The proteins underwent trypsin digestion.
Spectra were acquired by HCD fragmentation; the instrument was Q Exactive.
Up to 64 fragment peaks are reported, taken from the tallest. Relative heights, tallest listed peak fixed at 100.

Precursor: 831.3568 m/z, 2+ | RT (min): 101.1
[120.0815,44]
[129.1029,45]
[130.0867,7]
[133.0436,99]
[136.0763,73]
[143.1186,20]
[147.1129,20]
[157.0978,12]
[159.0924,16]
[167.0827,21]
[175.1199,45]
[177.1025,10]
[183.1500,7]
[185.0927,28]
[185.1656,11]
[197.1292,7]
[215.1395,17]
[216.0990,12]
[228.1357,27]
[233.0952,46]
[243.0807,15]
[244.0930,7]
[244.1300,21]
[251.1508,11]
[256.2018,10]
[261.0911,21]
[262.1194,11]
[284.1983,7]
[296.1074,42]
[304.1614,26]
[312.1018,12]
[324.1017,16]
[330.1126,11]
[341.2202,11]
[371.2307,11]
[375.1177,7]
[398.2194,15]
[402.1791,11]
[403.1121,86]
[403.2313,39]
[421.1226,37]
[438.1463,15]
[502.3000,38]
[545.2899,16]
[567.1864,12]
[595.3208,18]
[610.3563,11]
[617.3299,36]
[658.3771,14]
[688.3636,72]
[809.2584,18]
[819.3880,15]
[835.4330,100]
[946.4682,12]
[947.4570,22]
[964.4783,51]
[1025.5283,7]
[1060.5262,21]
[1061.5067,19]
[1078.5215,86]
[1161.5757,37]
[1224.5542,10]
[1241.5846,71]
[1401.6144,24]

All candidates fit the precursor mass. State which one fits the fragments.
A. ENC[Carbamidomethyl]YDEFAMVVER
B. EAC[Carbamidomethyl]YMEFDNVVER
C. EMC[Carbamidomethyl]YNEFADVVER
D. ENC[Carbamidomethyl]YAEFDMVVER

EMC[Carbamidomethyl]YNEFADVVER, option C. How many b and y ions does each candidate match? 6 for A, 4 for B, 13 for C and 6 for D.

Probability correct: 0.99
Assignments: y1 175.1199, y2 304.1614, y3 403.2313, y4 502.3000, y5 617.3299, y6 688.3636, y7 835.4330, y8 964.4783, y9 1078.5215, y10 1241.5846, y11 1401.6144, b2 261.0911, b3 421.1226, y8-H2O 946.4682, y8-NH3 947.4570, y10-NH3 1224.5542, b2-H2O 243.0807, b3-H2O 403.1121, b6-H2O 809.2584, a2 233.0952, int. NE-CO 216.0990, int. NE 244.0930, int. C[Carbamidomethyl]Y-CO 296.1074, int. C[Carbamidomethyl]Y 324.1017, int. C[Carbamidomethyl]YN 438.1463, int. C[Carbamidomethyl]YNE 567.1864, imm. F 120.0815, imm. C(cam) 133.0436, imm. Y 136.0763